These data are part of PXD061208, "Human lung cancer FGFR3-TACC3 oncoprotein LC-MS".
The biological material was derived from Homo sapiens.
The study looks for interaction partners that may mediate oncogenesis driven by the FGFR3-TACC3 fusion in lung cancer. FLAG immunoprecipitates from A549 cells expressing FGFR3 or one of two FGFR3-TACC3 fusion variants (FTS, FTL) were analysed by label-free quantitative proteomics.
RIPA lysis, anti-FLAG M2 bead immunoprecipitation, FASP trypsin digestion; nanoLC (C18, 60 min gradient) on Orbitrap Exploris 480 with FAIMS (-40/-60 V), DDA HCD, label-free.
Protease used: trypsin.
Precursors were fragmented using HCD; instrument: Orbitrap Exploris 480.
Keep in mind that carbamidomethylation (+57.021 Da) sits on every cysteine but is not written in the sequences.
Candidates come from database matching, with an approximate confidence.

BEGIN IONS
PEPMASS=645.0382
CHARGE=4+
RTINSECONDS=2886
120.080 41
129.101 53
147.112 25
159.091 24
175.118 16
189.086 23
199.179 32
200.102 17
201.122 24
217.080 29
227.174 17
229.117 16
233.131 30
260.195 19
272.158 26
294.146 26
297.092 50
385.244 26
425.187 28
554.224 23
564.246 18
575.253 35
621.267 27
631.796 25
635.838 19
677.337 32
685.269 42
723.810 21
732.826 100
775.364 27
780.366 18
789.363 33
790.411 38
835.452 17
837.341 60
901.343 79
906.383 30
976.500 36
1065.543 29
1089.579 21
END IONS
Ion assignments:
| m/z | ion |
|---|---|
| 147.112 | y1 +K |
| 294.146 | y2 +M[+15.9949] |
| 425.187 | y3 +M |
| 554.224 | y4 +E |
| 685.269 | y5 +M |
| 901.343 | y7 +SE |
| 906.383 | b8 |
| 575.253 | b10^2 +KD |
| 631.796 | b11^2 +L |
| 732.826 | b13^2 +SD |
| 789.363 | b14^2 +L |
| 129.101 | y1-H2O |
| 621.267 | y5-CH4SO |
| 837.341 | y7-CH4SO |
| 780.366 | b14-H2O^2 |
| 233.131 | a2 |
| 189.086 | int. TD-CO |
| 201.122 | int. LS |
| 217.080 | int. TD |
| 229.117 | int. DL |
Candidate: M[+15.9949]LKDDATDKDLSDLVSEMEMM[+15.9949]K, 90% / M[+15.9949]LKDDATDKDLSDLVSEMEM[+15.9949]MK, 10%
Chemical formula: C104H177N25O42S4 | Calculated monoisotopic mass: 2576.1366 Da | Precursor mass error: -5.0 ppm | Protein's organism: Homo sapiens